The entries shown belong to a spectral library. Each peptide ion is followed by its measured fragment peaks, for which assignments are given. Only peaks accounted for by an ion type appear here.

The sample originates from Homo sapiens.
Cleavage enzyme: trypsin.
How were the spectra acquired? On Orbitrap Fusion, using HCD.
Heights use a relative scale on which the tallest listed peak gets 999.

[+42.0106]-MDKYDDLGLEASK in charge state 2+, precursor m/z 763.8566
129.1018 653 y1-H2O
604.3265 222 y6
619.8185 221 y11++
695.2738 298 b5
717.4161 389 y7
832.4448 700 y8
947.4576 873 y9
1110.5225 999 y10
Probability: 99%

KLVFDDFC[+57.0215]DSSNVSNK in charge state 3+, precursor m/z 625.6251
120.0808 826 imm(F)
129.1022 350 y1-H2O
130.0859 63 y1-NH3
133.0431 328 imm(C(cam))
147.1124 105 y1
202.0818 88 int. SN
203.0660 64 int. DS
235.1075 68 int. FD-CO
244.1294 39 y2-NH3
261.1559 201 y2
263.1026 71 int. FD
276.0642 109 int. C[+57.0215]D
301.1492 68 int. SNV
323.2428 89 b3-H2O
331.1610 39 y3-NH3
341.2545 255 b3
348.1877 527 y3
378.1296 164 int. FDD
447.2567 175 y4
477.1989 117 int. VFDD
488.3235 195 b4
497.2019 38 y9-NH3++
525.1973 66 int. FDDF
561.3003 184 y5
603.3535 208 b5
648.3318 324 y6
700.3657 70 b6-H2O
701.3574 74 b6-NH3
718.3765 999 b6
735.3667 420 y7
832.3871 132 y8-H2O
837.4465 109 a7
850.3897 656 y8
865.4459 433 b7
992.4035 72 y9-H2O
993.3932 65 y9-NH3
1010.4249 233 y9
1025.4866 69 b8
1140.5026 80 b9
Probability: 99%

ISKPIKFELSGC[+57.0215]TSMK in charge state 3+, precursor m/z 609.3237
120.0804 48 imm(F)
129.1022 999 y1-H2O
147.1127 81 y1
173.1275 55 a2
183.1483 197 int. PI-CO
201.1231 58 b2
211.1432 90 int. PI
216.1331 330 int. SK
339.2371 204 int. KPI
466.2345 61 y4
615.3544 83 int. PIKFE
644.3119 388 y11++
683.2801 381 y6
700.8457 75 y12++
749.3721 546 y13++
770.3159 639 y7
813.4293 93 y14++
856.9410 225 y15++
883.4047 505 y8
943.5568 68 b8
1012.4459 308 y9
1159.5171 515 y10
1287.5917 260 y11
Probability: 99%

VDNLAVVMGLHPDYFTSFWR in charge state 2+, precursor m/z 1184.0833
175.1191 56 y1
215.1029 44 b2
228.1347 57 int. NL
230.0774 41 int. DN
299.1721 67 int. NLA
329.1459 244 b3
343.1613 92 int. DNL
344.1703 34 y2-NH3
361.1983 32 y2
398.2400 55 int. NLAV
439.2122 30 int. MGLH
442.2322 120 b4
485.2729 78 a5
496.2386 203 b5-NH3
508.2682 32 y3
513.2673 367 b5
584.3421 41 a6
612.3365 249 b6
669.3055 43 y10-H2O++
678.3140 53 y10++
694.3797 86 b7-NH3
696.3467 60 y5
711.4075 77 b7
828.8879 62 y13++
843.4190 77 y6
878.4199 66 y14++
878.9222 80 y14++ iso1
882.4417 34 b9-NH3
899.4672 70 b9
927.9559 41 y15++
928.4565 56 y15++ iso1
963.4720 44 y16++
1006.4793 429 y7
1012.5526 32 b10
1149.6112 93 b11
1175.5717 33 precursor-NH3++
1201.5398 43 y9-NH3
1218.5592 999 y9
1338.6053 30 y10-NH3
1355.6180 389 y10
1468.7045 84 y11
1525.7285 329 y12
1656.7648 256 y13
1755.8403 183 y14
1854.9178 66 y15
1925.9535 37 y16
Probability: 99%